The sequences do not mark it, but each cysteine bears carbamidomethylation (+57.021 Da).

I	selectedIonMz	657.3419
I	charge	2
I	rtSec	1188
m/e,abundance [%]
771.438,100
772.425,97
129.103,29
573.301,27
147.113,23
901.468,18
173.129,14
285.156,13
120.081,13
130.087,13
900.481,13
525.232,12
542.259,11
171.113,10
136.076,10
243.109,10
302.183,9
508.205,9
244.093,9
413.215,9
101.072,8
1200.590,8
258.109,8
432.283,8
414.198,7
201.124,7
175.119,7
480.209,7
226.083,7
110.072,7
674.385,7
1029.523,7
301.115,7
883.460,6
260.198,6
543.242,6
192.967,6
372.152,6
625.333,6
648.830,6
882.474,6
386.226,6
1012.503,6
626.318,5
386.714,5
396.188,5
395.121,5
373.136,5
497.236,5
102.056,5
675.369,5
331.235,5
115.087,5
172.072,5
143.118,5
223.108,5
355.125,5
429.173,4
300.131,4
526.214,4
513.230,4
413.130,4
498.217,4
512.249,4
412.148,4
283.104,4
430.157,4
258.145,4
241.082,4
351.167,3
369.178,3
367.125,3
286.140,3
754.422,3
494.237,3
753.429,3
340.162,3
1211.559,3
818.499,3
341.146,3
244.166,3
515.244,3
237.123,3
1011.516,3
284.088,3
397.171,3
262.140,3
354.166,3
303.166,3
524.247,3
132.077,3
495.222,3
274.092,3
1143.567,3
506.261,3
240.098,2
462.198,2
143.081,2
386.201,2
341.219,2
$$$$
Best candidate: LGNQ(deam)EPGGQTALK (moderate, 75%); LGNQEPGGQ(deam)TALK (very low, 25%)
The peaks do not settle the modification site.
Protein: Alpha-2-antiplasmin (SERPINF2, P08697)
Observed mass: 1312.669 Da
Fragment annotation (first sequence):
771.438 y8
129.103 y1-H2O
147.113 y1
285.156 b3
130.087 y1-NH3
900.481 y9
525.232 b5-H2O
171.113 b2
243.109 int(GGQ)
101.072 imm Q
1200.590 y12
432.283 y4
414.198 b4
674.385 y7
1029.523 y10
301.115 int(GNQ(deam))
883.460 y9-NH3
260.198 y2
543.242 b5
648.830 parent-NH3^2+
882.474 y9-H2O
386.226 y8^2+
1012.503 y10-NH3
396.188 b4-H2O
373.136 int(NQ(deam)E)
102.056 imm E
331.235 y3
143.118 a2
355.125 int(NQ(deam)E-H2O)
526.214 b5-NH3
512.249 int(PGGQTA)
430.157 int(GNQ(deam)E)
753.429 y8-H2O
340.162 int(PGGQ)
341.146 int(EPGG)
515.244 a5
1011.516 y10-H2O
397.171 b4-NH3
1143.567 y11
506.261 y10-H2O^2+

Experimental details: In terms of species, the sample is from Homo sapiens. Sample details: material: blood plasma; clinical group: obesity; extract: undepleted plasma digest. Enzymatic digestion was performed using trypsin. The spectra were recorded with HCD fragmentation.